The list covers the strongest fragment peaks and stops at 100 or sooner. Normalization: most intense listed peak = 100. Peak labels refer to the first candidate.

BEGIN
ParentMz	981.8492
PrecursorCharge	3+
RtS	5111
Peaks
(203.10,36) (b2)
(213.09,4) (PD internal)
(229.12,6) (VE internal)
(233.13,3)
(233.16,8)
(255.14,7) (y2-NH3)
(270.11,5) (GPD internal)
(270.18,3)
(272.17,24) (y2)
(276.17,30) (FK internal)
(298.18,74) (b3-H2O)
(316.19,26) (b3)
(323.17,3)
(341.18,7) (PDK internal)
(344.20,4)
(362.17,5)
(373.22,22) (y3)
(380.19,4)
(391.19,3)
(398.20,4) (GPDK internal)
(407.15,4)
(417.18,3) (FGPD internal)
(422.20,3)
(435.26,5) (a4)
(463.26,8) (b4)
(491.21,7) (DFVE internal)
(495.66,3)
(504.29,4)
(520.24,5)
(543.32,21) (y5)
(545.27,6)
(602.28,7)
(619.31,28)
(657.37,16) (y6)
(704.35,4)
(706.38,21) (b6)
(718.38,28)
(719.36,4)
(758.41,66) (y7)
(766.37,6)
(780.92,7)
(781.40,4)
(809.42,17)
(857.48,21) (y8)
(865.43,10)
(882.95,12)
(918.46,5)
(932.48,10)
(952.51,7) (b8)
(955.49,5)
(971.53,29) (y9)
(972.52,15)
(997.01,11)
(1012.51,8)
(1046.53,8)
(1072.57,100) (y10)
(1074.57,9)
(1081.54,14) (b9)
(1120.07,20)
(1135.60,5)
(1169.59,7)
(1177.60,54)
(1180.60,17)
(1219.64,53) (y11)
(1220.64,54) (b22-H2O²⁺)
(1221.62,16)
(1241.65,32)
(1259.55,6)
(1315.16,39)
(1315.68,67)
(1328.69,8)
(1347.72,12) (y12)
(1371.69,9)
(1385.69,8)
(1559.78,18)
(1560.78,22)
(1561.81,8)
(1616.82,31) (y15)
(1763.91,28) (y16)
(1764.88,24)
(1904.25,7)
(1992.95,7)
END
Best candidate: TTIFKDFVEVFGPDKFTNVTNGITPR
Confidence in the match: confident
Molecular formula: C136H207N33O40
Monoisotopic mass: 2942.5178 Da
Precursor error: +2.7 ppm
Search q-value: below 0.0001
Order not shown by the fragments: K5-D6, F7-V8, G12-D14, G22-I23, P25-R26

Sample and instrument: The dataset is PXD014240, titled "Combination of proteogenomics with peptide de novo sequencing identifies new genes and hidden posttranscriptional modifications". The origin of the sample is Sordaria macrospora. Recorded for this sample: strain: R19027 (wild type); genotype: wild type; genome: PRJNA391581; material: mycelium; time: 7 days; medium: BMM liquid medium; method: trypsin digestion, pH 8. The proteins were cleaved with trypsin.